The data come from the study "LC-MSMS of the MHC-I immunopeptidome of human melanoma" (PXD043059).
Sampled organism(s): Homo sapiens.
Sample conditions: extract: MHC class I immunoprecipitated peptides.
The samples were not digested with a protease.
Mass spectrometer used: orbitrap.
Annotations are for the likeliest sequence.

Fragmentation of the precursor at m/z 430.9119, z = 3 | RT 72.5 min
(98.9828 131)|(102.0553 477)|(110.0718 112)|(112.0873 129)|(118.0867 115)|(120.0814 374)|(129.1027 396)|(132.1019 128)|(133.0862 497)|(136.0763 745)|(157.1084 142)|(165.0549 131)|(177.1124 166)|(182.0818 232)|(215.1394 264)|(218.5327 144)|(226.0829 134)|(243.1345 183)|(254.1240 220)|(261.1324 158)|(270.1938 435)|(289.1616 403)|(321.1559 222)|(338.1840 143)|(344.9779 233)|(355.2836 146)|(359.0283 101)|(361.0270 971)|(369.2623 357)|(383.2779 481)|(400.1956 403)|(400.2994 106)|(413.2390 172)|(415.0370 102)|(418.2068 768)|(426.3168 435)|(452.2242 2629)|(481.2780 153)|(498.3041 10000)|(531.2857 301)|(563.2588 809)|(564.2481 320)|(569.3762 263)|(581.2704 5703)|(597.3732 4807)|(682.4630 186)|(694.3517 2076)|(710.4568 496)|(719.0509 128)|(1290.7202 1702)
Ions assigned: b4+ (498.3041), y4+ (581.2704), b5+ (597.3732), y3+ (452.2242), y5+ (694.3517), parent+ (1290.7202), y4-H2O+ (563.2588), Imm-Y (136.0763), b6+ (710.4568), b3+ (383.2779), Imm-E (102.0553), b2+ (270.1938), internal ENR (400.1956), y4-NH3+ (564.2481), internal LE-CO (215.1394), a5+ (569.3762), y1+ (182.0818), y2-NH3+ (321.1559), a6+ (682.4630), internal LE (243.1345), b4-NH3+ (481.2780), a3+ (355.2836), y2+ (338.1840), Imm-R-NH3 (112.0873)
Matches:
- RLIDVLENRY [0.99]
PTMs: none; Formula: C57H95N17O17; Calculated mass: 1289.7092 Da; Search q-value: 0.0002; Protein: Probable ATP-dependent RNA helicase DDX23 (DDX23, Q9BUQ8); Organism: Homo sapiens